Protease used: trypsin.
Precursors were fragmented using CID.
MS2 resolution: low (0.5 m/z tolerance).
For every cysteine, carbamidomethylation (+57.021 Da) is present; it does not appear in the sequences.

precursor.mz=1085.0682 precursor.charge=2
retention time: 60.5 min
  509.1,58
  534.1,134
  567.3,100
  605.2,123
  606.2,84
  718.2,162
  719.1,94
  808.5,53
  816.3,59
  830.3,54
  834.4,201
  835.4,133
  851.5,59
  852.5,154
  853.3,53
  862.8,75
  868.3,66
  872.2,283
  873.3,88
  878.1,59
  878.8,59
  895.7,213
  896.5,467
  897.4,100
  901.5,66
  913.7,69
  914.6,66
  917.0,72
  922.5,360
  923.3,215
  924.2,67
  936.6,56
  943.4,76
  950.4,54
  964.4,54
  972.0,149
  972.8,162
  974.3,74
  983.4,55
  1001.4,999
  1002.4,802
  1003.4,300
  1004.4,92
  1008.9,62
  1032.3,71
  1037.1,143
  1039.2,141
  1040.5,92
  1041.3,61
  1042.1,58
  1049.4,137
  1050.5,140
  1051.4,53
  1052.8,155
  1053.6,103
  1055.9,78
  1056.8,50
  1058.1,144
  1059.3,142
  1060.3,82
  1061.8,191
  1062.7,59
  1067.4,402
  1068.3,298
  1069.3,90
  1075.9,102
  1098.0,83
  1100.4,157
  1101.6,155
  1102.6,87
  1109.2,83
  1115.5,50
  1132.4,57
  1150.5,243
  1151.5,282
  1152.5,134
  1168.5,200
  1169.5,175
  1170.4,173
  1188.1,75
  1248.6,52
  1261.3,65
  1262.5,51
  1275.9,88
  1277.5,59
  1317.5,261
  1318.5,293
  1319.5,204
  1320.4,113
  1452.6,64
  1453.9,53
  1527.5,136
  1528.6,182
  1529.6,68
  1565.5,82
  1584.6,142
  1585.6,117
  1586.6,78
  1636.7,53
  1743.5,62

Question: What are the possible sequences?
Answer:
1. ILVTGTGPIGCVPGELASQGSR	firm

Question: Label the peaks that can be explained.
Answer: 534.1 -> y5+ | 605.2 -> y6+ | 718.2 -> y7+ | 1001.4 -> y10+ | 1100.4 -> y11+ | 1317.5 -> y13+ | 1527.5 -> y15+ | 1584.6 -> y16+ | 922.5 -> y19++ | 972.0 -> y20++ | 852.5 -> b9+ | 1168.5 -> b12+ | 830.3 -> y8-NH3+ | 983.4 -> y10-H2O+ | 567.3 -> b6-H2O+ | 834.4 -> b9-H2O+ | 1150.5 -> b12-H2O+ | 1248.6 -> b13-NH3+ | 1075.9 -> prec-H2O++ | 719.1 -> y7+ M+1 | 835.4 -> b9-H2O+ M+1 | 853.3 -> b9+ M+1 | 1002.4 -> y10+ M+1 | 1169.5 -> b12+ M+1 | 1585.6 -> y16+ M+1

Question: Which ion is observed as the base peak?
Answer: m/z 1001.4, ion y10+, the last 10 residues (PGELASQGSR), charge 1+.